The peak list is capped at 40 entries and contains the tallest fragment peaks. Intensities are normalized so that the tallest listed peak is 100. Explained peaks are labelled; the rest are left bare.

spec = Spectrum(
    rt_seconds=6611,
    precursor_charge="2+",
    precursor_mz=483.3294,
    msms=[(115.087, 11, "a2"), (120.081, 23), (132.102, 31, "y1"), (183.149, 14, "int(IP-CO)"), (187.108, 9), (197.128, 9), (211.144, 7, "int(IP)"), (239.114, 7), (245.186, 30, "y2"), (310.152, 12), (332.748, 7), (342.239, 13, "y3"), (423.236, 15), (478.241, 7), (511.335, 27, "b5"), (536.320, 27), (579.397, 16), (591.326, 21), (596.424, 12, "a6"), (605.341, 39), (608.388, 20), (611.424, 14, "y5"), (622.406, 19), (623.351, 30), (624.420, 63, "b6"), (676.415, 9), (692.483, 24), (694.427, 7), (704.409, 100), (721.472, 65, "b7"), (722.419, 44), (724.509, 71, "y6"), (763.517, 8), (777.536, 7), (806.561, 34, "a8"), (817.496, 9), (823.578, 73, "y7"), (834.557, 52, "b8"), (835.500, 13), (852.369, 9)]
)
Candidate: AAVLRIPIL
Confidence: 99%
Precursor mass error: +0.9 ppm; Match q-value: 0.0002; Protein: Methionine adenosyltransferase 2 subunit beta (MAT2B, Q9NZL9); Position in protein: 177-185; Organism: Homo sapiens
Likely co-fragmented peptide: THALLSVLL, 2+, precursor 483.80. Ions: 239.114 b2, 310.152 b3, 423.236 b4, 536.320 b5, 623.351 b6, 722.419 b7, 835.500 b8

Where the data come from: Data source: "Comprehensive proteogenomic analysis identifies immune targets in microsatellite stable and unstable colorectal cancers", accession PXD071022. Origin (species): Homo sapiens. Conditions of this sample: material: primary tumor tissue (colon); clinical group: colorectal adenocarcinoma; extract: HLA class I peptides (W6/32 immunoprecipitation). Data were acquired on peptides that had not been treated with a protease. Spectra were acquired on Orbitrap Ascend.